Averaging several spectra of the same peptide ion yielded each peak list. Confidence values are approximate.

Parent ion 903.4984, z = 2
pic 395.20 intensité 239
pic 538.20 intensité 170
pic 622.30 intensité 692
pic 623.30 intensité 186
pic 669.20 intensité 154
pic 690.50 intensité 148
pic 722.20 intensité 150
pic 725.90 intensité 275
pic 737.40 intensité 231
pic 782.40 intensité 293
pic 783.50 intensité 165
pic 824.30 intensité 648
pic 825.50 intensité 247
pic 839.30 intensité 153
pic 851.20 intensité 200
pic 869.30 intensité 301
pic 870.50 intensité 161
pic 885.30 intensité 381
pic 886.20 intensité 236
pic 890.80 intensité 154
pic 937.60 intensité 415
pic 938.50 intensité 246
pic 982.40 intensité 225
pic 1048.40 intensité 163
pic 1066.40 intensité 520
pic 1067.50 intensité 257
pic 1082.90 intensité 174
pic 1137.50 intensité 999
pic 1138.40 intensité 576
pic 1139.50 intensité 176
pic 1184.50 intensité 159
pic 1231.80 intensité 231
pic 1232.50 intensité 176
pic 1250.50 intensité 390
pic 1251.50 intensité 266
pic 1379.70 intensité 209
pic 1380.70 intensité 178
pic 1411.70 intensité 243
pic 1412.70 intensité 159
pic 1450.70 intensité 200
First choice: ELLAEIAELSDKVTFK (99%)
Modified residues: none; Formula: C82H136N18O27; Calculated mass: 1804.9822 Da; Cleavages seen: 11 of 15; Species: Escherichia coli; Residues whose order the peaks leave open: E1-L2, K12-V13, T14-K16
Fragment matches: 395.20: y3 | 622.30: y5 | 737.40: y6 | 824.30: y7 | 937.60: y8 | 1066.40: y9 | 1137.50: y10 | 1250.50: y11 | 1379.70: y12 | 690.50: y12(2+) | 1450.70: y13 | 725.90: y13(2+) | 782.40: y14(2+) | 669.20: b6 | 869.30: b8 | 982.40: b9 | 1184.50: b11 | 1411.70: b13 | 1048.40: y9-H2O | 538.20: b5-H2O | 722.20: b7-H2O | 623.30: y5 isotope | 938.50: y8 isotope | 1067.50: y9 isotope | 1138.40: y10 isotope | 1251.50: y11 isotope | 1380.70: y12 isotope | 1412.70: b13 isotope

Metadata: The origin of the sample is Escherichia coli. Precursors were fragmented using CID. Low-resolution MS/MS; allow 0.5 m/z on fragment masses.